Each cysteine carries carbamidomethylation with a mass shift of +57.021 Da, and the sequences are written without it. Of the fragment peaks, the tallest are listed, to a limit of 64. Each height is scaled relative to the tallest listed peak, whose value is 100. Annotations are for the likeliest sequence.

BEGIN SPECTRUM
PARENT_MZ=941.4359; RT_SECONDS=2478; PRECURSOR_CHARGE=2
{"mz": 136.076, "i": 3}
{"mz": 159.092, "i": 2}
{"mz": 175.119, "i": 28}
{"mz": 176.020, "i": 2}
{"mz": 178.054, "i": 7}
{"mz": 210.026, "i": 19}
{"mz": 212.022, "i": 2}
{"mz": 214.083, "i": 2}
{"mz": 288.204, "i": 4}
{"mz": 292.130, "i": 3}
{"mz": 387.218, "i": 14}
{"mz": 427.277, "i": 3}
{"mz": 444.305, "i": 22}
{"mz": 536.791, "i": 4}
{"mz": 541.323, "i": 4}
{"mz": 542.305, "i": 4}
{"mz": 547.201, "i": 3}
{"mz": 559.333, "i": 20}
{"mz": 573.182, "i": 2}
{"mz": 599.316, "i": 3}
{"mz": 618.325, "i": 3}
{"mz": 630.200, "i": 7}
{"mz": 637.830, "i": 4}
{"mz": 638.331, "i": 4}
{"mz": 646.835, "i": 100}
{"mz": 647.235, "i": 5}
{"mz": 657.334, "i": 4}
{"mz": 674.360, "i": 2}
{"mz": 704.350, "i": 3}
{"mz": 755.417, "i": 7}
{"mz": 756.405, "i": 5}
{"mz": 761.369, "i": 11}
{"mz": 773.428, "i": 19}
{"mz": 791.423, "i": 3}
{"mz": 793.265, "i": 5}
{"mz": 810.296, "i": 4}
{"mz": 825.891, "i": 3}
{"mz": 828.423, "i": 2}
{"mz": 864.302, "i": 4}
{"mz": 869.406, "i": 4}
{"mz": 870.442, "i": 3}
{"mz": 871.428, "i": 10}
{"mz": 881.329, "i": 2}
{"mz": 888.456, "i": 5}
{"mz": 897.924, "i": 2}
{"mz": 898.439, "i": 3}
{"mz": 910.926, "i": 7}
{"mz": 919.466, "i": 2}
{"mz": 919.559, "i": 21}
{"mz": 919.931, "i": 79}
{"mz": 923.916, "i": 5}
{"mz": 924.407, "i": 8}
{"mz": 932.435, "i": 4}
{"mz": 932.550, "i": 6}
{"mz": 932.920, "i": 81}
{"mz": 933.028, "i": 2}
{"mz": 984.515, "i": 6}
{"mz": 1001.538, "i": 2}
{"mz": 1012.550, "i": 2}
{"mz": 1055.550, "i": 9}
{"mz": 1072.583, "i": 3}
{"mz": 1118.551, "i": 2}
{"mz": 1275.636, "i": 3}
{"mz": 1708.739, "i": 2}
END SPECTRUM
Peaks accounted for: [(175.119, "y1+"), (444.305, "y3+"), (559.333, "y4+"), (674.360, "y5+"), (773.428, "y6+"), (888.456, "y7+"), (1001.538, "y8+"), (1072.583, "y9+"), (536.791, "y9++"), (618.325, "y10++"), (646.835, "y11++"), (704.350, "y12++"), (761.369, "y13++"), (825.891, "y14++"), (869.406, "y15++"), (810.296, "b7+"), (881.329, "b8+"), (427.277, "y3-NH3+"), (541.323, "y4-H2O+"), (542.305, "y4-NH3+"), (657.334, "y5-NH3+"), (755.417, "y6-H2O+"), (756.405, "y6-NH3+"), (870.442, "y7-H2O+"), (871.428, "y7-NH3+"), (984.515, "y8-NH3+"), (1055.550, "y9-NH3+"), (1275.636, "y11-NH3+"), (637.830, "y11-H2O++"), (214.083, "b2-H2O+"), (573.182, "b5-NH3+"), (630.200, "b6-NH3+"), (793.265, "b7-NH3+"), (864.302, "b8-NH3+"), (932.435, "precursor-H2O++"), (932.920, "precursor-NH3++"), (292.130, "internal GYA"), (136.076, "imm. Y"), (638.331, "y11-H2O++ isotope")]
Suggested sequence: [Carbamyl]-TSENDGYAIDVDDLRR (prob. 60%) / something else (prob. 40%)
Neutral mass: 1880.857 Da

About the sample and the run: This sample is of Candidatus Nitrospira inopinata origin. Proteomics of the comammox bacterium Nitrospira inopinata grown on guanidine or ammonium as sole substrate. The design compares protein expression between the two substrate treatments, with replicate cultures. The proteins underwent trypsin digestion. Spectra from Q Exactive HF, fragmentation method HCD.